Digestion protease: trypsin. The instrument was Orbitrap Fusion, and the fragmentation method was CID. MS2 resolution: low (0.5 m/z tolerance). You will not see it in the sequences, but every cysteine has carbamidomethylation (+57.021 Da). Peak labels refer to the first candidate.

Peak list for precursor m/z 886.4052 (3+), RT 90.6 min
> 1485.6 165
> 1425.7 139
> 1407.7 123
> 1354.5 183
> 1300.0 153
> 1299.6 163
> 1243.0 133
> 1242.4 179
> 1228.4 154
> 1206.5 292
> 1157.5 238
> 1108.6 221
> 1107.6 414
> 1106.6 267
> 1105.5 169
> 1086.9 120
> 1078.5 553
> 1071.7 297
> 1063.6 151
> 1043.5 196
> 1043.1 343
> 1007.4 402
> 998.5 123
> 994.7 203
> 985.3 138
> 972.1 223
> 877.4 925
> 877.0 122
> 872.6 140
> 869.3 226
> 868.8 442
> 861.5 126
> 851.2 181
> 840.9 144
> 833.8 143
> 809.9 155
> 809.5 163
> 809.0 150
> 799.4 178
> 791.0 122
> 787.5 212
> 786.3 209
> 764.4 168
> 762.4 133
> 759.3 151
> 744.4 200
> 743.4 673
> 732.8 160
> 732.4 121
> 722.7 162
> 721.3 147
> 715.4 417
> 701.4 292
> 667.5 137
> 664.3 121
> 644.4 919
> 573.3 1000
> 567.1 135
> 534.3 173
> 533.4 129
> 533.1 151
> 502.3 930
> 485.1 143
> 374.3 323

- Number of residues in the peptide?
  Number of residues: 27.

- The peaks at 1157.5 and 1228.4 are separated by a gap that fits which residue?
  Observed difference: 70.9. Matching residue: alanine (A). Residue mass: 71.0.

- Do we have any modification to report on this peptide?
  Nope.

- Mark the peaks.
  374.3,y3 +QAR
502.3,y4 +Q
573.3,y5 +A
644.4,y6 +A
715.4,y7 +A
759.3,b7
1157.5,b11
1228.4,b12 +A
1299.6,b13 +A
1485.6,b15 +GE
743.4,b15++
972.1,b20++
1007.4,b21++ +A
1043.1,b22++ +A
1078.5,b23++ +A
1206.5,b25++ +QQ
1242.4,b26++ +A
786.3,y17++ or y8
998.5,b21-H2O++ or b9-NH3

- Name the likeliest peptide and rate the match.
  ETAAWEAQQAAAAGEAADEAAAAQQAR (prob. 0.99)